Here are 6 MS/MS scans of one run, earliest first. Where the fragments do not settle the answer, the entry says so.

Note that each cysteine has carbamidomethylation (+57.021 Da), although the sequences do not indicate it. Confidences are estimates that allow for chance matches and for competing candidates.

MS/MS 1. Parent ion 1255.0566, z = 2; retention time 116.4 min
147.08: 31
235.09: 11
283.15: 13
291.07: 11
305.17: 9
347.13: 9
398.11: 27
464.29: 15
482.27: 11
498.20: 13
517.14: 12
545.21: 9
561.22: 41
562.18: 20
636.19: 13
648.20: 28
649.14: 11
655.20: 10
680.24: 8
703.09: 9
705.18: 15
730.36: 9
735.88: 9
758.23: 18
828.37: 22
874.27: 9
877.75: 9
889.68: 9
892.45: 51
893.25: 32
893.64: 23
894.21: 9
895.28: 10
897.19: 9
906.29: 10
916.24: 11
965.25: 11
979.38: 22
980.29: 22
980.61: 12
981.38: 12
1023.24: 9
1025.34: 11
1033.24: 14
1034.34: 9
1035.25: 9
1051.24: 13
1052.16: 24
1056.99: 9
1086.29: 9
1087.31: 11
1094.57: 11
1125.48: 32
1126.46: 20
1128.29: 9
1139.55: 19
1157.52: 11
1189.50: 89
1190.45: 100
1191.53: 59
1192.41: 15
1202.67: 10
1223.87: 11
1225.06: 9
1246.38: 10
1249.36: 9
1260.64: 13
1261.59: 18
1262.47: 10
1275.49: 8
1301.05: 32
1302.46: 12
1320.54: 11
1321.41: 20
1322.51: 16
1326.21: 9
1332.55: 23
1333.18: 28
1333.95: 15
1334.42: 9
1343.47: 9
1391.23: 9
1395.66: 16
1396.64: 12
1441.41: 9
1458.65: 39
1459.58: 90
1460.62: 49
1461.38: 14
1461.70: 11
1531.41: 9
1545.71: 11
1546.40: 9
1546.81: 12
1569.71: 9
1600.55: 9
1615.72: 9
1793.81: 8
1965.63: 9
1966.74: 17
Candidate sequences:
1) YAYFN[Deamidated]GCSSPTAPLSPM[Oxidation]SPPGYK	high, 85%
Labelled peaks: 147.08 is y(1) +K, 464.29 is y(4) +PGY, 561.22 is y(5) +P, 648.20 is y(6) +S, 892.45 is y(8) +PM[Oxidation], 979.38 is y(9) +S, 1189.50 is y(11) +PL, 1260.64 is y(12) +A, 1458.65 is y(14) +PT, 1545.71 is y(15) +S, 235.09 is b(2) +YA, 398.11 is b(3) +Y, 545.21 is b(4) +F, 1051.24 is b(9), 1249.36 is b(11) +PT, 1320.54 is b(12) +A, 1615.72 is y(16)-NH3, 1033.24 is b(9)-H2O, 1302.46 is b(12)-H2O, 1600.55 is b(15)-NH3, 517.14 is a(4), 1023.24 is a(9), 562.18 is y(5) iso1, 649.14 is y(6) iso1, 893.25 is y(8) iso1

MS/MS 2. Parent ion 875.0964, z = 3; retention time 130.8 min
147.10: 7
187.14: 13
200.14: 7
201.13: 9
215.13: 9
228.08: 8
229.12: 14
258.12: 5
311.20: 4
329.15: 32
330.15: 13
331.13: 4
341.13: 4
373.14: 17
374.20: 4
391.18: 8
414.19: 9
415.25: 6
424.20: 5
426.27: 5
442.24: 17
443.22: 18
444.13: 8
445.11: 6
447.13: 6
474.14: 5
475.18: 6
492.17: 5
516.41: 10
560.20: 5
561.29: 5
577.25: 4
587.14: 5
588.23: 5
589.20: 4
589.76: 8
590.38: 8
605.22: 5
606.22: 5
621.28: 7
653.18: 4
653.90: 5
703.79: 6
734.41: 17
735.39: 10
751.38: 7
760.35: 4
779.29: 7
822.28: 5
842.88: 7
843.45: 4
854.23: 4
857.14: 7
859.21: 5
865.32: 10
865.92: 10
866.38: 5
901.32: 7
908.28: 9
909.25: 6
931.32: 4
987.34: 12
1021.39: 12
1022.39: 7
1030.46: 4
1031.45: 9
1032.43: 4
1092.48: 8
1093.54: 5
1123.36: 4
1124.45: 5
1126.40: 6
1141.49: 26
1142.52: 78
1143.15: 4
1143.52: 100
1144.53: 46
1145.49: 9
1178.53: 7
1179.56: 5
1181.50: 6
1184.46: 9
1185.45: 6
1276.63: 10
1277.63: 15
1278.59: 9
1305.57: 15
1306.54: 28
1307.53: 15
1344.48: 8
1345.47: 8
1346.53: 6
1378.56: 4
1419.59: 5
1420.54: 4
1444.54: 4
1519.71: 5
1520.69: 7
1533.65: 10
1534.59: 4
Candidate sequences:
1) SILGHILPEAM[Oxidation]VCYLENYEPEK at M+2	very high, 98%
Labelled peaks: 147.10 is y(1) +K, 373.14 is y(3) +PE, 187.14 is y(3)^2, 779.29 is y(6) +NYE, 908.28 is y(7) +E, 1021.39 is y(8) +L, 1184.46 is y(9) +Y, 1344.48 is y(10) +C, 201.13 is b(2) +SI, 621.28 is b(6), 734.41 is b(7) +L, 1031.45 is b(10) +PEA, 516.41 is b(10)^2, 1178.53 is b(11) +M[Oxidation], 589.76 is b(11)^2, 1277.63 is b(12) +V, 258.12 is y(2)-H2O, 374.20 is y(3) iso1, 735.39 is b(7) iso1, 909.25 is y(7) iso1, 1022.39 is y(8) iso1, 1032.43 is b(10) iso1, 1179.56 is b(11) iso1, 1185.45 is y(9) iso1, 1278.59 is b(12) iso1, 1345.47 is y(10) iso1

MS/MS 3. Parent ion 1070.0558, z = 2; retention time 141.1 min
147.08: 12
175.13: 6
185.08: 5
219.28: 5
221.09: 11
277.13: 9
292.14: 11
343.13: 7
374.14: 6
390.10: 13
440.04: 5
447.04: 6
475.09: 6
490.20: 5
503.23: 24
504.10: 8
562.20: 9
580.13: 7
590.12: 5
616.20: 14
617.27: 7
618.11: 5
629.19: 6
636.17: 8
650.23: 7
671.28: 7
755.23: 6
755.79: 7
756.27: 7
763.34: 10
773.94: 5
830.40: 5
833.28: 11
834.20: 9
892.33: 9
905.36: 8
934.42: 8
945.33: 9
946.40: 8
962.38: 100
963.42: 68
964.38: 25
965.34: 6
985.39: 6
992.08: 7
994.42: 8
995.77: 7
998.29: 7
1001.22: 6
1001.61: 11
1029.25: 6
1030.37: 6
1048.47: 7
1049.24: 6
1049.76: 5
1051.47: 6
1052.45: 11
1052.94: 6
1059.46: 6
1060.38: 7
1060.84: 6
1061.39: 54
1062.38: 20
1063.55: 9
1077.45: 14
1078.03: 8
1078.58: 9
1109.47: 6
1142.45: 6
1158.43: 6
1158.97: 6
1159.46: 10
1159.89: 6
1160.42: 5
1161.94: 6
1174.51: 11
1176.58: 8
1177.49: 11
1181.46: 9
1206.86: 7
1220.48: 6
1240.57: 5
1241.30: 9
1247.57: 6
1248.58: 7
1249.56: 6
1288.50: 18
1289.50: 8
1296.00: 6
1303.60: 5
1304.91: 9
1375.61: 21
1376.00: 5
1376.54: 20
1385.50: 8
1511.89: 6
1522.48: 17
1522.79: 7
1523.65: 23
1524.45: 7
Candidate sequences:
1) IIM[Oxidation]ELFSNIVPQTAENFR at M+1	very high, 99%
Labelled peaks: 175.13 is y(1) +R, 636.17 is y(5), 962.38 is y(8) +PQT, 1061.39 is y(9) +V, 1174.51 is y(10) +I, 1288.50 is y(11) +N, 1375.61 is y(12) +S, 1522.79 is y(13) +F, 374.14 is b(3) +IIM[Oxidation], 503.23 is b(4) +E, 616.20 is b(5) +L, 763.34 is b(6) +F, 964.38 is b(8) +SN, 1077.45 is b(9) +I, 1176.58 is b(10) +V, 945.33 is y(8)-NH3, 833.28 is b(7)-NH3, 1059.46 is b(9)-H2O, 1158.43 is b(10)-H2O, 1159.46 is b(10)-NH3, 475.09 is a(4), 504.10 is b(4) iso1, 617.27 is b(5) iso1, 963.42 is y(8) iso1, 965.34 is b(8) iso1, 1062.38 is y(9) iso1, 1289.50 is y(11) iso1

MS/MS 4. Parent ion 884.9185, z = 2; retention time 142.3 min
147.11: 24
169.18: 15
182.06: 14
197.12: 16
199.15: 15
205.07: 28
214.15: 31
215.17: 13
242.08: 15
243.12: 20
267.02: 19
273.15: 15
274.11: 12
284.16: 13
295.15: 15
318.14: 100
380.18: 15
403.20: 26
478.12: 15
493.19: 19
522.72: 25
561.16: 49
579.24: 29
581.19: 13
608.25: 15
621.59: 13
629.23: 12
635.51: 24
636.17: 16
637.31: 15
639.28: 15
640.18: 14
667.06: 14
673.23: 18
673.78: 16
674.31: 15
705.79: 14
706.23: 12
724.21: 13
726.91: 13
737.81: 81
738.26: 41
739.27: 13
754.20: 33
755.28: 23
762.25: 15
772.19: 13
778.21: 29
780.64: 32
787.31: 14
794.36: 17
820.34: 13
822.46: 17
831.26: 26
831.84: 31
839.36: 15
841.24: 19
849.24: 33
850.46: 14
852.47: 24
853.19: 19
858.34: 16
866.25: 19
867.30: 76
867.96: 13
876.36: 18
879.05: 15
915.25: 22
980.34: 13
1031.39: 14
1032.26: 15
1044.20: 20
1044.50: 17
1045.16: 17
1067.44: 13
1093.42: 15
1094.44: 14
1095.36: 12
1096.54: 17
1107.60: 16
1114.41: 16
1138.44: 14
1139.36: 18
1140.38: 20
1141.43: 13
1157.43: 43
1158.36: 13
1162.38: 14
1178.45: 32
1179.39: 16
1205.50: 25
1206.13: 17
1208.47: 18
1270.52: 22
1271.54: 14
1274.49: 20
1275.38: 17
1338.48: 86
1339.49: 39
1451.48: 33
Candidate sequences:
1) FGIICM[Oxidation]EDLIHEIY	very high, 99%
Labelled peaks: 182.06 is y(1) +Y, 295.15 is y(2) +I, 561.16 is y(4) +HE, 674.31 is y(5) +I, 787.31 is y(6) +L, 1031.39 is y(8) +ED, 1178.45 is y(9) +M[Oxidation], 1338.48 is y(10) +C, 1451.48 is y(11) +I, 205.07 is b(2) +FG, 318.14 is b(3) +I, 738.26 is b(6) +ICM[Oxidation], 867.30 is b(7) +E, 1208.47 is b(10) +DLI, 737.81 is b(12)^2 +HE, 849.24 is b(7)-H2O, 403.20 is a(4), 1067.44 is a(9), 739.27 is b(6) iso1, 1179.39 is y(9) iso1, 1339.49 is y(10) iso1

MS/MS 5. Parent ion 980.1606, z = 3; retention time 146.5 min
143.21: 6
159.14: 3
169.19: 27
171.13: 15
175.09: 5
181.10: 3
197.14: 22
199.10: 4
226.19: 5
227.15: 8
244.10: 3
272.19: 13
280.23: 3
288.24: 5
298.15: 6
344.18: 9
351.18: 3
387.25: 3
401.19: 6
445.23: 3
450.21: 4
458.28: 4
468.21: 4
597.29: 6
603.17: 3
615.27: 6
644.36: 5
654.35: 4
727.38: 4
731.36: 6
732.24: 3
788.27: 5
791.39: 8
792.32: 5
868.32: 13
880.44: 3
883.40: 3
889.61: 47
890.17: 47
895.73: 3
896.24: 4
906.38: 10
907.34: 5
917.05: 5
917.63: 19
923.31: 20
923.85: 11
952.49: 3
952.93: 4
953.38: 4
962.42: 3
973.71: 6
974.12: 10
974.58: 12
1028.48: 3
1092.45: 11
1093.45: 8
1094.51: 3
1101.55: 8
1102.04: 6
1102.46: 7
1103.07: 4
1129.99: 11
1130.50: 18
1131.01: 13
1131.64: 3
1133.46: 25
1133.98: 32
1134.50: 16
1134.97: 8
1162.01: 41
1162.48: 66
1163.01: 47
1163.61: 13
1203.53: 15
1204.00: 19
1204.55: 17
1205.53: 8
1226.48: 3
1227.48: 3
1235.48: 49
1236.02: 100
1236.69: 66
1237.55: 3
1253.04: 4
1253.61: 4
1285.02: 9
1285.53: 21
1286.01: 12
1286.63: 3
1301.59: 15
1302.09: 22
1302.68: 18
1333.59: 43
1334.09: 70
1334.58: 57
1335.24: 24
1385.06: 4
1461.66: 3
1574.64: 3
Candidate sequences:
1) GLTPVFGPYTRPTESELWDM[Oxidation]WAVIR at M+1	very high, 99%
Labelled peaks: 175.09 is y(1) +R, 288.24 is y(2) +I, 387.25 is y(3) +V, 458.28 is y(4) +A, 791.39 is y(6) +M[Oxidation]W, 906.38 is y(7) +D, 1092.45 is y(8) +W, 1334.58 is y(10) +EL, 952.93 is y(15)^2, 1133.98 is y(18)^2 +PYT, 1162.48 is y(19)^2 +G, 1236.02 is y(20)^2 +F, 1285.53 is y(21)^2 +V, 1334.09 is y(22)^2 +P, 889.61 is y(22)^3, 171.13 is b(2) +GL, 272.19 is b(3) +T, 468.21 is b(5) +PV, 615.27 is b(6) +F, 923.85 is b(17)^2, 351.18 is b(4)-H2O, 450.21 is b(5)-H2O, 597.29 is b(6)-H2O, 654.35 is b(7)-H2O, 143.21 is a(2), 244.10 is a(3), 974.12 is parent-H2O^3, 159.14 is Imm-W, 792.32 is y(6) iso1, 907.34 is y(7) iso1, 1093.45 is y(8) iso1

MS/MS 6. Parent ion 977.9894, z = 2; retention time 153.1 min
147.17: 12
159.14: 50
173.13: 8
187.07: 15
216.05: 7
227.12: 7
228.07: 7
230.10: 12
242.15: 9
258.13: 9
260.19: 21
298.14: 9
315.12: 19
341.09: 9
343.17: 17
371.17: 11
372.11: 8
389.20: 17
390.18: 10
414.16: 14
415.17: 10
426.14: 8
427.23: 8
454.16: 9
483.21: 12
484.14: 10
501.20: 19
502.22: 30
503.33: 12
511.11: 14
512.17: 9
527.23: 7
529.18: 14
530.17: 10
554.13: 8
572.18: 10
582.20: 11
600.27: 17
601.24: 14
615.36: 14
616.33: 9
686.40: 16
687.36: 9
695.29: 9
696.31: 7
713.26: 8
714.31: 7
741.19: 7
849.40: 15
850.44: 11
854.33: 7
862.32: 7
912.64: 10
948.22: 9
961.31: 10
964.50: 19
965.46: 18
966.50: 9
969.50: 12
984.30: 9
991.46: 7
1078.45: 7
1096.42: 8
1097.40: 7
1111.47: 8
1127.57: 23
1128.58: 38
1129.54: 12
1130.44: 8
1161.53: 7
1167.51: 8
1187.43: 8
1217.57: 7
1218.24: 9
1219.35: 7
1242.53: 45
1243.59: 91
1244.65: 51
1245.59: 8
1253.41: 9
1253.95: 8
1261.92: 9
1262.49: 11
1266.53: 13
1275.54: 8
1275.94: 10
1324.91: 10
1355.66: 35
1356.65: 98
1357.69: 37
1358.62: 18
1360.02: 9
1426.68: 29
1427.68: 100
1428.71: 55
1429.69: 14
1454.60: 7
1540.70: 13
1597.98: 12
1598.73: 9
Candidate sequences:
1) GEN[Deamidated]GGLALDYDYALLELK	moderate, 70%
Labelled peaks: 147.17 is y(1) +K, 260.19 is y(2) +L, 389.20 is y(3) +E, 502.22 is y(4) +L, 615.36 is y(5) +L, 686.40 is y(6) +A, 849.40 is y(7) +Y, 964.50 is y(8) +D, 1127.57 is y(9) +Y, 1242.53 is y(10) +D, 1355.66 is y(11) +L, 1426.68 is y(12) +A, 187.07 is b(2) +GE, 529.18 is b(6), 600.27 is b(7) +A, 713.26 is b(8) +L, 991.46 is b(10) +DY, 242.15 is y(2)-H2O, 371.17 is y(3)-H2O, 341.09 is b(4)-H2O, 511.11 is b(6)-H2O, 582.20 is b(7)-H2O, 695.29 is b(8)-H2O, 159.14 is a(2), 501.20 is a(6), 572.18 is a(7), 1078.45 is a(11), 503.33 is y(4) iso1

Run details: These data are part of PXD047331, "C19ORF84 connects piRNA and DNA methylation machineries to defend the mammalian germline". The sample analysed here came from Mus musculus. The digestion used trypsin. Instrument: Orbitrap Fusion Lumos, HCD. MS2 resolution: low (0.5 m/z tolerance).